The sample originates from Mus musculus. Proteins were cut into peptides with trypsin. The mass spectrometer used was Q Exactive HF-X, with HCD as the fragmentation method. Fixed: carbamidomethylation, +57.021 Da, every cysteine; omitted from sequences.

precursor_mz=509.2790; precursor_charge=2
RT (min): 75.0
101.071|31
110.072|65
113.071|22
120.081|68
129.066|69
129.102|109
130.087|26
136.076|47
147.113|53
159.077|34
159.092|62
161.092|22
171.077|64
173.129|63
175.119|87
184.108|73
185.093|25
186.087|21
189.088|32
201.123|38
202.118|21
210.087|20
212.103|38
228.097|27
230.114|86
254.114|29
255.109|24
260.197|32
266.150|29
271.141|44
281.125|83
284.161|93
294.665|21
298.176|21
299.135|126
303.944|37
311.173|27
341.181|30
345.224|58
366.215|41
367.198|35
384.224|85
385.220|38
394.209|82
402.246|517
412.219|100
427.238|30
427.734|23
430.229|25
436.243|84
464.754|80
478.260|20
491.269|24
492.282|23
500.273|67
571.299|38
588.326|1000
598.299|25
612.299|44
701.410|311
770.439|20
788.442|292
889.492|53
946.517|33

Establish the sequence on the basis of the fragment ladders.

The precursor sits at m/z 509.2790 with charge 2+, so the neutral mass is 1016.543 Da.

Reading the y ions from the C-terminus, with water plus a proton (19.018) as the start:
y1 175.119: +156.101 = R
y3 345.224: +170.105 = a gap (could be A + V, or G + L/I, in either order)
y4 402.246: +57.022 = G
y5 588.326: +186.080 = W
y6 701.410: +113.084 = L/I
y7 788.442: +87.032 = S
y8 889.492: +101.050 = T
y9 946.517: +57.025 = G
Gap from the last y ion to MH+: 71.03 = A

b-ion ladder, read starting at the N-terminus, from a single proton (1.007):
b? 129.066: +128.059 = a gap (could be Q, or A + G, in either order)
b? 230.114: +101.048 = T
b? 430.229: +200.115 = a gap (could be L/I + S, or T + V, in either order)

Together the steps give AGTSLWG[170.105 Da]R, with each open stretch written as its mass. Any L could be I.

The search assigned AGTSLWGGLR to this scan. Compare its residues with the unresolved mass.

GL weighs 170.106, for the gap of 170.105.
Peptide mass: 1016.540 Da (calculated).

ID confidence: firm, 99%
Labelled peaks:
- a2, 101.071
- b2, 129.066
- internal-GT, 159.077
- imm W, 159.092
- internal-TS-CO, 161.092
- internal-TS-H2O, 171.077
- internal-SL-CO, 173.129
- y1, 175.119
- internal-TS, 189.088
- internal-SL, 201.123
- a3, 202.118
- b3-H2O, 212.103
- b3, 230.114
- y5²⁺, 294.665
- b4-H2O, 299.135
- y3, 345.224
- y4-NH3, 385.220
- y4, 402.246
- b5-H2O, 412.219
- b5, 430.229
- y8-H2O²⁺, 436.243
- y9-H2O²⁺, 464.754
- precursor-H2O²⁺, 500.273
- y5-NH3, 571.299
- y5, 588.326
- b6-H2O, 598.299
- y6, 701.410
- y7, 788.442
- y8, 889.492
- y9, 946.517